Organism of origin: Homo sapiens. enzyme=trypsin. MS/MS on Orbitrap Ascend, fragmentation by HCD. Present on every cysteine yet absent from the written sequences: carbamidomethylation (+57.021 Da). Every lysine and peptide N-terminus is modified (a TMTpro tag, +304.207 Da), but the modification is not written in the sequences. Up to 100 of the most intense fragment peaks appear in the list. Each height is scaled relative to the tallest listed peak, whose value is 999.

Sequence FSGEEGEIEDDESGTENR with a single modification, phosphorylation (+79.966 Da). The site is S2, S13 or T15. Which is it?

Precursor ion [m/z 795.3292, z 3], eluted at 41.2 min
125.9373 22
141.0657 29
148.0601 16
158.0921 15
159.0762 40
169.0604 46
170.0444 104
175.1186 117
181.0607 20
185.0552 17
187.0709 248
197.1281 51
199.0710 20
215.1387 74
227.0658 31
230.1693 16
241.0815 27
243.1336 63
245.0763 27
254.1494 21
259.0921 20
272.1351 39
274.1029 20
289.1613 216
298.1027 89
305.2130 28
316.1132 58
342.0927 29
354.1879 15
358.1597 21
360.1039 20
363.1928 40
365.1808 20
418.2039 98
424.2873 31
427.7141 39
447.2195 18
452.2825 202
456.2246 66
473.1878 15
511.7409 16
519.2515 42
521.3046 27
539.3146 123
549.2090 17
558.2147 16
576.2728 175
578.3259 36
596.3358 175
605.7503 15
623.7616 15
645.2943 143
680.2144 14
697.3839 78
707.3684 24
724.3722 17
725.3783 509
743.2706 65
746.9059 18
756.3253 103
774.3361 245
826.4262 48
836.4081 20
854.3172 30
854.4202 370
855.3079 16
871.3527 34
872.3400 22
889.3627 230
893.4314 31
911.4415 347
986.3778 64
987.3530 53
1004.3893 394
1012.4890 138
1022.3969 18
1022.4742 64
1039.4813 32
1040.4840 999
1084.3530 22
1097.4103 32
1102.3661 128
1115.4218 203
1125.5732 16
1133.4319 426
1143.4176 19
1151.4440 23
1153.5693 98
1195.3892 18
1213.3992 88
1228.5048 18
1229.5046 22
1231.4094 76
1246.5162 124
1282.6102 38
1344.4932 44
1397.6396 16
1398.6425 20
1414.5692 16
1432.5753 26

So it is S13: FSGEEGEIEDDES[Phospho]GTENR. The fragment evidence, y4 at 519.2515 and y5 at 576.2728, agrees with S13 but not with T15. When tested against b4 at 725.3783, b5 at 854.4202 and b7 at 1040.4840, the placement at S13 holds and the placement at S2 does not.

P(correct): 99%
Assigned peaks:
- 141.0657: internal GT-H2O
- 158.0921: y1-NH3
- 159.0762: internal GT
- 169.0604: internal GE-H2O
- 175.1186: y1
- 187.0709: internal GE
- 215.1387: internal EI-CO
- 227.0658: internal ED-H2O
- 241.0815: internal EE-H2O
- 243.1336: internal EI
- 245.0763: internal ED
- 259.0921: internal EE
- 272.1351: y2-NH3
- 274.1029: internal SGE
- 289.1613: y2
- 298.1027: internal GEE-H2O
- 305.2130: whole tag
- 316.1132: internal GEE
- 342.0927: internal EDD-H2O
- 358.1597: internal IED
- 360.1039: internal EDD
- 418.2039: y3
- 424.2873: a1
- 452.2825: b1
- 473.1878: internal IEDD
- 519.2515: y4
- 521.3046: b2-H2O
- 539.3146: b2
- 576.2728: y5
- 578.3259: b3-H2O
- 596.3358: b3
- 623.7616: y11-H3PO4 2+
- 645.2943: y6-H3PO4
- 697.3839: a4
- 707.3684: b4-H2O
- 725.3783: b4
- 743.2706: y6
- 774.3361: y7-H3PO4
- 826.4262: a5
- 836.4081: b5-H2O
- 854.4202: b5
- 889.3627: y8-H3PO4
- 893.4314: b6-H2O
- 911.4415: b6
- 1004.3893: y9-H3PO4
- 1012.4890: a7
- 1022.4742: b7-H2O
- 1040.4840: b7
- 1084.3530: y9-H2O
- 1102.3661: y9
- 1125.5732: a8
- 1133.4319: y10-H3PO4
- 1153.5693: b8
- 1213.3992: y10-H2O
- 1231.4094: y10
- 1246.5162: y11-H3PO4
- 1282.6102: b9
- 1344.4932: y11
- 1397.6396: b10
- 1398.6425: b10 isotope
- 1432.5753: y13-H3PO4